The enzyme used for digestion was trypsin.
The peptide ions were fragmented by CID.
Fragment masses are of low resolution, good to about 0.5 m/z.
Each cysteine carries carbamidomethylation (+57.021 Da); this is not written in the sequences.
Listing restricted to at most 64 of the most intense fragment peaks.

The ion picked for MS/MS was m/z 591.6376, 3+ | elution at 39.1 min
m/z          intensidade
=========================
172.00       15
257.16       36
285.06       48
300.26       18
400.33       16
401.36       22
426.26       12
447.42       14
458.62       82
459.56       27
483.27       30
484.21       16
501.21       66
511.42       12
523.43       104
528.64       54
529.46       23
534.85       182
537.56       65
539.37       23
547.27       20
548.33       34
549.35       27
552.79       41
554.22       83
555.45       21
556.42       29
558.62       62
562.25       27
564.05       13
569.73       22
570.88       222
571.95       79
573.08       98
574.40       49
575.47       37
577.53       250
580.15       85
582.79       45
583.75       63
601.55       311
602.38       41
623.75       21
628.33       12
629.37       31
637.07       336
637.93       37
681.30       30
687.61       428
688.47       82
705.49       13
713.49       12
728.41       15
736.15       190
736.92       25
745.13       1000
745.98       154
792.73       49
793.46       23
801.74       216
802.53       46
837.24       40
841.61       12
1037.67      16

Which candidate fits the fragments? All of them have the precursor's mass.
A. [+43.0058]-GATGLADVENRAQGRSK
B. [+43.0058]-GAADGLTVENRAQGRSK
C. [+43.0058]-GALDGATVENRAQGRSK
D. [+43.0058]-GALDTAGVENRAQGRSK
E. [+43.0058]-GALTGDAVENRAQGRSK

[+43.0058]-GALDTAGVENRAQGRSK, option D. Tally of matched b and y ions: 13 for A, 15 for B, 19 for C, 21 for D and 16 for E.

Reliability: 90%
What each peak is: 523.43 (y9++), 573.08 (y10++), 601.55 (y11++), 637.07 (y12++), 687.61 (y13++), 745.13 (y14++), 801.74 (y15++), 534.85 (y15+++), 285.06 (b3), 501.21 (b5), 554.22 (b6-H2O), 257.16 (a3), 458.62 (y8++ or y13+++), 736.15 (y14-H2O++ or y14-NH3++)